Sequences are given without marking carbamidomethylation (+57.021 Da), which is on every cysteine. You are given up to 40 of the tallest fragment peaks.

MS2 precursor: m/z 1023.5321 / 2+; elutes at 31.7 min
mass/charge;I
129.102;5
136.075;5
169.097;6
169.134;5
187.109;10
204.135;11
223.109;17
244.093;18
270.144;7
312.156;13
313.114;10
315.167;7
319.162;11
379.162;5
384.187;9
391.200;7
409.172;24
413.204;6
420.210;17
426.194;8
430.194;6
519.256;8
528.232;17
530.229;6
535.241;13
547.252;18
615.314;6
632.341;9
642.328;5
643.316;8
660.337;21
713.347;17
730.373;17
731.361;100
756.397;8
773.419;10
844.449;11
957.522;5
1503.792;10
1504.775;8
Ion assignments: y2 +GK = 204.135; y3 +N(deam) = 319.162; y4 +T = 420.210; y5 +D = 535.241; y7 +PV = 731.361; y8 +I = 844.449; y9 +L = 957.522; y14 = 1503.792; b3 +GAD = 244.093; b5 +VS = 430.194; y1-H2O = 129.102; y2-NH3 = 187.109; y7-H2O = 713.347; int(PA) = 169.097; int(PAT) = 270.144; int(PVD) = 312.156; int(TNY) = 379.162; int(PATN) = 384.187; int(NYL) = 391.200; int(PVDT) = 413.204; int(PVDTN(deam)) = 528.232; int(PATNY) = 547.252; int(PATNYL) = 660.337; imm Y = 136.075
Proposed sequence: GADVSLPATNYLIPVDTN(deam)GK (confidence 0.98)
Elemental formula: C90H144N22O32

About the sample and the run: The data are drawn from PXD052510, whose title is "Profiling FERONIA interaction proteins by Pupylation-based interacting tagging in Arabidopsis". The biological material was derived from Arabidopsis thaliana. The study profiles proteins interacting with the receptor kinase FERONIA in Arabidopsis using pupylation-based proximity tagging (PUP-IT) with FLAG-PupE enrichment. Protoplasts transiently expressing FER-PafA (or PafA alone) and seedlings or flowers of an estradiol-inducible PUP-IT FER transgenic line (estradiol versus DMSO) were analysed in triplicate. Sample conditions: strain: Col-0; extract: anti-FLAG immunoprecipitation of pupylated proteins. Digestion was done with trypsin. MS instrument: Orbitrap Fusion Lumos | fragmentation: HCD.